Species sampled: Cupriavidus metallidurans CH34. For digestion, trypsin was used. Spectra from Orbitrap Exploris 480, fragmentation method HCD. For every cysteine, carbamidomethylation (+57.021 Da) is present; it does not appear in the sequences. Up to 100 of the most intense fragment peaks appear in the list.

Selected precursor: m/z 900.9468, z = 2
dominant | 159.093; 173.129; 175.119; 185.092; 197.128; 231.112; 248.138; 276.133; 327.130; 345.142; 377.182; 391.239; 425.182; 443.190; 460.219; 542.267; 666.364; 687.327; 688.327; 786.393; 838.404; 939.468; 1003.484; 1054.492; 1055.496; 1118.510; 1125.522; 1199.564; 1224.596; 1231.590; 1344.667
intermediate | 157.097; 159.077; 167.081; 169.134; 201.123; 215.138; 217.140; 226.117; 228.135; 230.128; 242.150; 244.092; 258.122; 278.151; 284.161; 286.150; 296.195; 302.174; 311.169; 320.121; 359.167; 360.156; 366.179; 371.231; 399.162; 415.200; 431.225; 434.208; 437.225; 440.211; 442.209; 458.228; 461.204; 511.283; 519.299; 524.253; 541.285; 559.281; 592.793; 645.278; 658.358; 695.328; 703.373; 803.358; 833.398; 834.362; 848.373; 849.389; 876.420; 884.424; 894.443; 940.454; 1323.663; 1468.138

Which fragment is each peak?
y2 at 278.151, y3 at 391.239, y4 at 519.299, y5 at 666.364, y7 at 838.404, y8 at 939.468, y9 at 1054.492, y10 at 1125.522, y11 at 1224.596, y12 at 1323.663, b2 at 276.133, b3 at 377.182, b2-18 at 258.122, b3-18 at 359.167, b3-17 at 360.156, b4-18 at 460.219, b4-17 at 461.204, b5-18 at 559.281, b6-18 at 658.358, b10-17 at 1003.484, b11-17 at 1118.510, a2 at 248.138, int. TTV-18 at 284.161, int. TTV at 302.174, int. ADTG at 345.142, int. TVVA at 371.231, y9 isotope at 1055.496

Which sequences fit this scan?
1. QFTTVVADTGDFQLMK (confident)

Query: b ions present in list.
b2 and b3.